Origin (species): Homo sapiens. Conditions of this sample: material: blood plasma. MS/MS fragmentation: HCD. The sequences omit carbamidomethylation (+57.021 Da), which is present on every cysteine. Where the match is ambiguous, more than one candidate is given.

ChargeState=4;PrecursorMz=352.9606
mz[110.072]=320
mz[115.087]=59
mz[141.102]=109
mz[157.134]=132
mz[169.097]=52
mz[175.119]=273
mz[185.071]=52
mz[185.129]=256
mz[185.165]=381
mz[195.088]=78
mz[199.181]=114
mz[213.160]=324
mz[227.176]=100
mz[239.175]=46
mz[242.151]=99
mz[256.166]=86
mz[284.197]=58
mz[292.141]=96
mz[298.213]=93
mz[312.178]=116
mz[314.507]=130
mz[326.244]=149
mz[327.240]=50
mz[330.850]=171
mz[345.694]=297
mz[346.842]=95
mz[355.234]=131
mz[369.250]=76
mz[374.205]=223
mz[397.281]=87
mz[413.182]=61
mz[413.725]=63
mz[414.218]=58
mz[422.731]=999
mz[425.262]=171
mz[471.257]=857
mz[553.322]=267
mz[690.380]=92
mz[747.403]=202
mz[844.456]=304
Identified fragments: 110.072 [immonium H] | 141.102 [int(AP-CO)] | 157.134 [int(LA-CO)] | 169.097 [int(AP)] | 175.119 [y1] | 185.129 [int(LA)] | 185.165 [a2] | 195.088 [int(GH)] | 199.181 [int(LL-CO)] | 213.160 [b2] | 227.176 [int(LL)] | 242.151 [int(QL)] | 256.166 [int(LAA)] | 292.141 [int(PGH)] | 298.213 [int(LLA)] | 312.178 [y2] | 314.507 [y8 3+] | 326.244 [b3] | 345.694 [y5 2+] | 369.250 [int(LLAA)] | 374.205 [y6 2+] | 397.281 [b4] | 414.218 [y7-NH3 2+] | 422.731 [y7 2+] | 425.262 [y3] | 471.257 [y8 2+] | 553.322 [y4] | 690.380 [y5] | 747.403 [y6] | 844.456 [y7]
Peptide: VLLAAPPGHQLHR - near certain
PTMs: none; Chemical formula: C64H105N21O15; Theoretical neutral mass: 1407.8099 Da; Taxon: Homo sapiens; Order not shown by the fragments: V1-L2